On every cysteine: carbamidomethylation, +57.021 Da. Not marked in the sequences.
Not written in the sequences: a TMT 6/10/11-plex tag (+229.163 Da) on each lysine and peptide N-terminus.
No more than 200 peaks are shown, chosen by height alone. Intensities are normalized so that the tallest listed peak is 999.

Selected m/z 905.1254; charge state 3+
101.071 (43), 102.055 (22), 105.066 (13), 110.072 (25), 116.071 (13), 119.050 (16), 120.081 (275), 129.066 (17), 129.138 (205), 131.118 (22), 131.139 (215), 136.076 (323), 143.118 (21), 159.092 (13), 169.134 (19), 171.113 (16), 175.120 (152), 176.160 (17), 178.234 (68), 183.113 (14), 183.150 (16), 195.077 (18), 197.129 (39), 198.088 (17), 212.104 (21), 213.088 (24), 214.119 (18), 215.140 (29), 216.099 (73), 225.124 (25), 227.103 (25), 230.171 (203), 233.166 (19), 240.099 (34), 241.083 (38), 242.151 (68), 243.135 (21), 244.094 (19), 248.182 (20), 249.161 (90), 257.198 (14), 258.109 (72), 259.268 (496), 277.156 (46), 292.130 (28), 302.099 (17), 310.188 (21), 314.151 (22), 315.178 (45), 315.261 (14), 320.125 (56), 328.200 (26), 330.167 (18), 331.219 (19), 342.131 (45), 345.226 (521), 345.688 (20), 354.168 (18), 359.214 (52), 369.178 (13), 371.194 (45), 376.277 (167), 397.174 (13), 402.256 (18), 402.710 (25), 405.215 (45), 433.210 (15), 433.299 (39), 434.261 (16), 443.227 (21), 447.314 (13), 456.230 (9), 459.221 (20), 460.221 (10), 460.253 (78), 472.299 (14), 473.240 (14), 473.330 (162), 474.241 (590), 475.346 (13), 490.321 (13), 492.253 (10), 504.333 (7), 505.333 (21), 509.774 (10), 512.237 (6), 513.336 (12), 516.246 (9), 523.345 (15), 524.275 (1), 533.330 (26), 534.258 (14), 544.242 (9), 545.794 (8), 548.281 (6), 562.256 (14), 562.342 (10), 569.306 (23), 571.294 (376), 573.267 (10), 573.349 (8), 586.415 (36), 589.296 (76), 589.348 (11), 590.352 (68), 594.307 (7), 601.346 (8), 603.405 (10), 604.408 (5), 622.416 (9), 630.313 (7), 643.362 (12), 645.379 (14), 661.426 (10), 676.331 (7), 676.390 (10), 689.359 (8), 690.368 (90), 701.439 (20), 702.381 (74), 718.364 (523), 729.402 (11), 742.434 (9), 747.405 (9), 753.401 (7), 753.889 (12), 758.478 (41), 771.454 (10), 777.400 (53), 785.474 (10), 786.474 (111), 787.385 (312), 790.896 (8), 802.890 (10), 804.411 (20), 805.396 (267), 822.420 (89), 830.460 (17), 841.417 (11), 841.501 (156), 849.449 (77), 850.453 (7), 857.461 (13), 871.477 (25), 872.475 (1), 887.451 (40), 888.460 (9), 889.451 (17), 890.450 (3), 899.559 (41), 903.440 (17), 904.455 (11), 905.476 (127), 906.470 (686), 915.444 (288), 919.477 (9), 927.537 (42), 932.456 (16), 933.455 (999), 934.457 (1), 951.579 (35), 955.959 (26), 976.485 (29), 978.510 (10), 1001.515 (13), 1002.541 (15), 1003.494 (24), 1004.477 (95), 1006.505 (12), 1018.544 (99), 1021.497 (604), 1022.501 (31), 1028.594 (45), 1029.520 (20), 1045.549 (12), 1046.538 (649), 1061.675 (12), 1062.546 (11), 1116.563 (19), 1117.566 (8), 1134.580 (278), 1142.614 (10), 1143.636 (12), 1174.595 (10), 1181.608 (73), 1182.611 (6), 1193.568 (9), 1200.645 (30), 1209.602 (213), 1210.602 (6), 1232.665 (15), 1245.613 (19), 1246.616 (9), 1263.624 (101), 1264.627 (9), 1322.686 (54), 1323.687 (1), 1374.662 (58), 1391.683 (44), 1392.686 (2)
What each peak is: 175.120 y1, 345.226 y3, 460.253 y4, 589.296 y5, 702.381 y6, 849.449 y7, 1021.497 y9, 1134.580 y10, 1263.624 y11, 1391.683 y12, 359.214 b1, 474.241 b2, 571.294 b3, 718.364 b4, 805.396 b5, 933.455 b6, 1046.538 b7, 1209.602 b8, 1322.686 b9, 328.200 y3-17, 443.227 y4-17, 889.451 y8-17, 1003.494 y9-18, 1004.477 y9-17, 1116.563 y10-18, 1245.613 y11-18, 1374.662 y12-17, 456.230 b2-18, 787.385 b5-18, 915.444 b6-18, 1029.520 b7-17, 331.219 a1, 690.368 a4, 777.400 a5, 1018.544 a7, 1181.608 a8, 143.118 internal GL-28, 171.113 internal GL, 198.088 internal SQ-18, 213.088 internal DP, 215.140 internal EI-28, 216.099 internal SQ, 225.124 internal EI-18, 240.099 internal QE-18, 242.151 internal QL, 243.135 internal EI, 249.161 internal LY-28, 258.109 internal QE, 277.156 internal LY, 302.099 internal EDG, 320.125 internal DGF, 371.194 internal LQE, 405.215 internal QLY, 433.210 internal IDGF, 460.221 internal PFSQ, 534.258 internal YLQE, 101.071 imm Q, 102.055 imm E, 120.081 imm F, 136.076 imm Y, 230.171 tag ion, 129.138 reporter ion, 131.139 reporter ion, 850.453 y7 iso1, 890.450 y8-17 iso1, 934.457 b6 iso1, 1022.501 y9 iso1, 1117.566 y10-18 iso1, 1182.611 a8 iso1, 1210.602 b8 iso1, 1246.616 y11-18 iso1, 1264.627 y11 iso1, 1323.687 b9 iso1, 1392.686 y12 iso1
Putative peptide: EDPFSQLYLQEIDGFIEDGLR
Probability correct: 99%
Competing matches: none
Explained intensity: 69% | Cleavages seen: 18 of 20 | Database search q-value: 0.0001 | Measured neutral mass: 2712.354 Da

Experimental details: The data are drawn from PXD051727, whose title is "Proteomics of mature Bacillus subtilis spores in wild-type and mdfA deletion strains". Sample source (organism): Bacillus subtilis PY79. Sample conditions: strain: PY79; material: mature spores; extract: high pH reversed-phase peptide fraction; fraction: 3. Peptides were produced with trypsin as the protease. Spectra from Orbitrap Fusion.